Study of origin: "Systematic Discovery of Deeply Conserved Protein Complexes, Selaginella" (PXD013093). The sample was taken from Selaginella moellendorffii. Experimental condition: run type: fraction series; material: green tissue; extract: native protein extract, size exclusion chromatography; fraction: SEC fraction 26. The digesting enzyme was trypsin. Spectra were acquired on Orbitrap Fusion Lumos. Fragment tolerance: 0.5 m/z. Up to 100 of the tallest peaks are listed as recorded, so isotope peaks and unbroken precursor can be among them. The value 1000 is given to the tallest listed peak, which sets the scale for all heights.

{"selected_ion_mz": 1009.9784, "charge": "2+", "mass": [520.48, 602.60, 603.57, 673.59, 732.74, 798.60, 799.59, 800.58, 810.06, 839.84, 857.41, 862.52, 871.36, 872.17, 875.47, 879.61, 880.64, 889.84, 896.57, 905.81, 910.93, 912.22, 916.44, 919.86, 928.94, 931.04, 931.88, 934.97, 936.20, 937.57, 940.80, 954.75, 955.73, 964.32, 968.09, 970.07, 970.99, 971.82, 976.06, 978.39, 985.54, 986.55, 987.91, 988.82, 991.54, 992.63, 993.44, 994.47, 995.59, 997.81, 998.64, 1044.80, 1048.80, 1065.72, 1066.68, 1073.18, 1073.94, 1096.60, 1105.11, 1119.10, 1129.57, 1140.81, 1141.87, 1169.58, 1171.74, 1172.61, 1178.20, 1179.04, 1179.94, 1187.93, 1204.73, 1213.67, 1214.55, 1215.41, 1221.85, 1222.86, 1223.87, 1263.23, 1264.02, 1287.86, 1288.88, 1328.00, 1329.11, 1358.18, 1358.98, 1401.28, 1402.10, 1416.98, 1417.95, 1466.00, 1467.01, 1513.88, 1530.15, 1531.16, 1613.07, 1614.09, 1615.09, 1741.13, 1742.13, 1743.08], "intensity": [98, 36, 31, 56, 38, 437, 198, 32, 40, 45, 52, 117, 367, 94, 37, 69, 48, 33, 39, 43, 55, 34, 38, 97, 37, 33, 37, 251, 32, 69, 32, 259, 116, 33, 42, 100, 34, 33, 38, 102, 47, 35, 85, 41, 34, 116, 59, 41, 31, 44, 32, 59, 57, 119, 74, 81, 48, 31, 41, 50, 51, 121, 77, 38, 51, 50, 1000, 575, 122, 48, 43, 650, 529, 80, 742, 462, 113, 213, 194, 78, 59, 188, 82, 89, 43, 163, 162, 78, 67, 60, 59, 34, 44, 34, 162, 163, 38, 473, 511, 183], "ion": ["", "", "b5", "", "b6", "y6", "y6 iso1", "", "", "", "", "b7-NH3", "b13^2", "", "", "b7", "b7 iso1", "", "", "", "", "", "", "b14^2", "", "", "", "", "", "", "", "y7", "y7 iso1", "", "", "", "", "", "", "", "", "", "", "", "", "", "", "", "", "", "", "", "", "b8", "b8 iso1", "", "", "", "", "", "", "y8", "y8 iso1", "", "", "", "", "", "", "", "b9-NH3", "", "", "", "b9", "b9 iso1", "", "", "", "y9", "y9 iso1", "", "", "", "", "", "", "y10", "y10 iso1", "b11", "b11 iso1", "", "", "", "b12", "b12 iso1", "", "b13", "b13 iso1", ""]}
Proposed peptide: NLDFLEM[Oxidation]WRPFFQPY - 99%
Mods: oxidation on M7
Formula: C98H131N21O24S
Monoisotopic mass: 2017.9397 Da
Bonds covered: 9 of 14
Protein: UDP-arabinopyranose mutase (RGP2-1, D8QNK1)
Protein's organism: Selaginella moellendorffii
Order taken from the database: N1-L5, P10-F11